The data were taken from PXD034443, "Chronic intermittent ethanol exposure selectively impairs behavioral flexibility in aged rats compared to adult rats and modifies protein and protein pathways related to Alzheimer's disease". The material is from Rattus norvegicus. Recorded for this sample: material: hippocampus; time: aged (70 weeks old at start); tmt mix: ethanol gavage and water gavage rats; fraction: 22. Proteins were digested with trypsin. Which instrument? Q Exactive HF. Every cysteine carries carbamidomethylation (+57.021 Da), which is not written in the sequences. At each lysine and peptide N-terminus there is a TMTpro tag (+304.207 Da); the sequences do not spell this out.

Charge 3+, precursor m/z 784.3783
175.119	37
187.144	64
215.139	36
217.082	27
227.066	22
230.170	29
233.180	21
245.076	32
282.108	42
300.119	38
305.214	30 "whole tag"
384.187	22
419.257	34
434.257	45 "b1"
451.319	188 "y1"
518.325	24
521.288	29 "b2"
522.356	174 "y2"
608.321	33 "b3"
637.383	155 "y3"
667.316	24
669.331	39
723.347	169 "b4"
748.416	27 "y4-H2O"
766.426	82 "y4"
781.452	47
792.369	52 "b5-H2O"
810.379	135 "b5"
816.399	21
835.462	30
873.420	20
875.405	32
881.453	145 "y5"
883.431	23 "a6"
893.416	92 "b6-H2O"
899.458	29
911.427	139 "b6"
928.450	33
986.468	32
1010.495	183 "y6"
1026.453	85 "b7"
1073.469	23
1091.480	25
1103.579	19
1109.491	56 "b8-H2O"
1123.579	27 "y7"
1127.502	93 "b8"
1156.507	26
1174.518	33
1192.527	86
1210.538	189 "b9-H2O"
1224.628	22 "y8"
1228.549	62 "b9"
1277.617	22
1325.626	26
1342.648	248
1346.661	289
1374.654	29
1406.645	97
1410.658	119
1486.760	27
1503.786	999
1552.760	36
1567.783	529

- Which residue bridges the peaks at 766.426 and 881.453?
  Gap: 115.027 | Match: aspartate (D) | Residue mass: 115.027

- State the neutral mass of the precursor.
  A neutral mass of 2350.113 Da follows from (m/z − 1.00728) × 3.

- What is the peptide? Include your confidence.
    ESSDSTN[Deamidated]TTIEDEDAK	high

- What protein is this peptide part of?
  Calcium/calmodulin-dependent protein kinase type II subunit beta (Camk2b, P08413), residues 393 to 408.

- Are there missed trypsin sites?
  Missed sites: 0.

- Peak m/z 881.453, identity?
  m/z 881.453 = y5; the last 5 residues (DEDAK), charge 1+.

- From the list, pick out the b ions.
  b1, b2, b3, b4, b5, b6, b7, b8 and b9.